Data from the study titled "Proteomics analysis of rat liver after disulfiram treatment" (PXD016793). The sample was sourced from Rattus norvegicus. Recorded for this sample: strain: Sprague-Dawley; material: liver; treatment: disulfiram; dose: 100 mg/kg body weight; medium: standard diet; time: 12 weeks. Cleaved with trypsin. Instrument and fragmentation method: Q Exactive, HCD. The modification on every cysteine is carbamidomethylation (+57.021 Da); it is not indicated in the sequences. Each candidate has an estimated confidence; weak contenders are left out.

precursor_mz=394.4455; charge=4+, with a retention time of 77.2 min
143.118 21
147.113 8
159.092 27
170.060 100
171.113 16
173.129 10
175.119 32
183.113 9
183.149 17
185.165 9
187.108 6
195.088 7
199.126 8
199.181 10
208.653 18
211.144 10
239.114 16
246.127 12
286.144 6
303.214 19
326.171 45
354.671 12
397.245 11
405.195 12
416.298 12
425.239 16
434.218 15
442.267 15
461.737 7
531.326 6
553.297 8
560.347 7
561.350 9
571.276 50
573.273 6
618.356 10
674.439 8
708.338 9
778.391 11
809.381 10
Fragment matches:
m/z 175.12: y1 +R
m/z 303.21: y2 +K
m/z 416.30: y3 +L
m/z 208.65: y3^2
m/z 531.33: y4 +D
m/z 618.36: y5 +S
m/z 778.39: y6 +C
m/z 159.09: imm(W)
Sequence: WCLHSICSDLKR - firm, 99%
Formula: C67H107N21O19S2
Precursor mass error: +2.2 ppm
Cleavages seen: 6 of 11
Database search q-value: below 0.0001
Measured neutral mass: 1573.753 Da
Order not fixed by the main ion series: W1-I6